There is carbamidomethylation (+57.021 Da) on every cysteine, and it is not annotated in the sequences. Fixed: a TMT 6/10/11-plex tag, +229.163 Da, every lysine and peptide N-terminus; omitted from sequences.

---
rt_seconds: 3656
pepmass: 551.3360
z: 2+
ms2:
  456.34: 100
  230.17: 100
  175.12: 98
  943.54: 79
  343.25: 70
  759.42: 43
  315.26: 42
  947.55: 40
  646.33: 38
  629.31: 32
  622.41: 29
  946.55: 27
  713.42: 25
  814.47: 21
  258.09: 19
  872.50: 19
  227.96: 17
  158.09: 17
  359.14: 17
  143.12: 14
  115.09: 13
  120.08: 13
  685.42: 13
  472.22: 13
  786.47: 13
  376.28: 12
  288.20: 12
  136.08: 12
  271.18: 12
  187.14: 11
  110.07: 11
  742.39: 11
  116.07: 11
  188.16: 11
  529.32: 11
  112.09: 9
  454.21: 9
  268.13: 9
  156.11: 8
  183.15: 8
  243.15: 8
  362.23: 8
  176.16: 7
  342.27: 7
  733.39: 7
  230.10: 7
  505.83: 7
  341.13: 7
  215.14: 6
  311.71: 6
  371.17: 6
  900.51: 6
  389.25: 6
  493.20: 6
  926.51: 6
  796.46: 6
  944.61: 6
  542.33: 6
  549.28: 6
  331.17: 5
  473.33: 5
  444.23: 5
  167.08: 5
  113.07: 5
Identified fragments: 175.12 y1+ | 288.20 y2+ | 389.25 y3+ | 549.28 y4+ | 646.33 y5+ | 759.42 y6+ | 343.25 b1+ | 456.34 b2+ | 713.42 b4+ | 814.47 b5+ | 158.09 y1-NH3+ | 271.18 y2-NH3+ | 629.31 y5-NH3+ | 742.39 y6-NH3+ | 796.46 b5-H2O+ | 315.26 a1+ | 685.42 a4+ | 786.47 a5+ | 542.33 precursor-H2O++ | 187.14 int. TL-CO | 215.14 int. TL | 230.10 int. PC-CO | 258.09 int. PC | 341.13 int. PCT-H2O | 359.14 int. PCT | 371.17 int. LPC | 472.22 int. LPCT | 112.09 immonium R-NH3 | 230.17 intact tag
Potential peptides: {"ILPCTLR": 0.99}
Mods: only the fixed ones; Elemental formula: C46[13C]4H89N12[15N]O12S; Monoisotopic mass: 1100.6579 Da; Intensity explained: 63%; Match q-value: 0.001; From protein: Dipeptidase B, isoform A (Dip-B, Q9VFQ9); Protein's organism: Drosophila melanogaster; Neutral mass: 1100.657 Da; Order not fixed by the main ion series: none

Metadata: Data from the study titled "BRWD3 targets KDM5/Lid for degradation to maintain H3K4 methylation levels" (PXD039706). Sample organism: Drosophila melanogaster. The sample: material: embryos; time: 18-24 h after egg laying; extract: anti-HA immunoprecipitation; mixed conditions: BRWD3-HA IP and Oregon-R control IP, 3 replicates each. Proteins were proteolysed with trypsin. Acquisition: HCD on Orbitrap Fusion.